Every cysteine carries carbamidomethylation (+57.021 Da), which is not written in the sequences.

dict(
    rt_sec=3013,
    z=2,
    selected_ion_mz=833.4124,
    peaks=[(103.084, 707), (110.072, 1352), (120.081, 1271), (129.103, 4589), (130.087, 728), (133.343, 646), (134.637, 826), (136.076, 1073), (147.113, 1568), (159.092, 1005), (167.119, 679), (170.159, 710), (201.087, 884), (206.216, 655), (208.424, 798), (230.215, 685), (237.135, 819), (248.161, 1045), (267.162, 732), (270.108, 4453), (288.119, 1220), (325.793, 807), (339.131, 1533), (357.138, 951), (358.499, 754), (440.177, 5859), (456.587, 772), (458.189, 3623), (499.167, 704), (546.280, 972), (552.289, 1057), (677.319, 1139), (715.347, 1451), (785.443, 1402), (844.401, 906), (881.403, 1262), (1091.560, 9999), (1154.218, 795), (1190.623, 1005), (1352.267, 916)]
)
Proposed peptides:
#1 (+42.01)-ASSSTVPLGFHYETK 99%
Molecular formula: C75H112N18O25; Monoisotopic mass: 1664.8046 Da; Mass error: +3.4 ppm; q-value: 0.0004; Measured neutral mass: 1664.810 Da
Fragment ions:
* 1091.560 = y9
* 129.103 = y1-H2O
* 270.108 = b3-H2O
* 458.189 = b5-H2O
* 147.113 = y1
* 110.072 = imm(H)
* 120.081 = imm(F)
* 288.119 = b3
* 677.319 = y5
* 136.076 = imm(Y)
* 552.289 = int(PLGFH)
* 248.161 = y2
* 1190.623 = y10
* 546.280 = y9^2+
* 357.138 = b4-H2O
* 201.087 = b2
* 130.087 = y1-NH3

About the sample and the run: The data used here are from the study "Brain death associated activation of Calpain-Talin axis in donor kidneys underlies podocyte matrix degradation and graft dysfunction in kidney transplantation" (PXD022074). Derived from Homo sapiens. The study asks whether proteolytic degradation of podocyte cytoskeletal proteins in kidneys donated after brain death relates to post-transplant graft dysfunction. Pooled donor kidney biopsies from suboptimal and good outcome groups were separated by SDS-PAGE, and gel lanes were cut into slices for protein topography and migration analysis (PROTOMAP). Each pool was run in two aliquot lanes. Experimental condition: run type: fraction series; material: kidney cortex biopsy, pooled; fraction: gel slice 11. Protease for the digest: trypsin. What were the spectra measured on? Q Exactive HF.